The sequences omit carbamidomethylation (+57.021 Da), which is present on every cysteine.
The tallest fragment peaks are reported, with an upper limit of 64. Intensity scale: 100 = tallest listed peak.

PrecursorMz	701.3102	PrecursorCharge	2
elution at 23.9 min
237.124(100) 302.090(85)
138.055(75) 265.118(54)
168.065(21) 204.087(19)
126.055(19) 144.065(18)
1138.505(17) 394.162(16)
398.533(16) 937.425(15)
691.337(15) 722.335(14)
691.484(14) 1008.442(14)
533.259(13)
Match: TYEANTSSAESNK
Est. probability: 90%
Runners-up: none
PTMs: none | Molecular formula: C56H88N16O26 | Monoisotopic mass: 1400.6056 Da | Bond coverage: 4 of 12 | From protein: Flagellar basal-body rod protein FlgC (flgC, A0A0A7RHL8) | Position in protein: 120-132 | Precursor neutral mass: 1400.606 Da | Order not shown by the fragments: T1-Y2, N5-T6, S7-K13
Annotated peaks: y7 (722.335), y9 (937.425), b2 (265.118), b3 (394.162), a2 (237.124)

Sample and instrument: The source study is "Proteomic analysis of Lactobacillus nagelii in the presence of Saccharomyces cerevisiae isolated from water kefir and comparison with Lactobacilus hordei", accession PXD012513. Sample details: organism: Liquorilactobacillus hordei; strain: TMW 1.1822; material: whole culture cells; treatment: none (single culture); time: 10 hour; medium: water kefir medium. Proteins were proteolysed with trypsin. The instrument was Q Exactive HF, and the fragmentation method was HCD.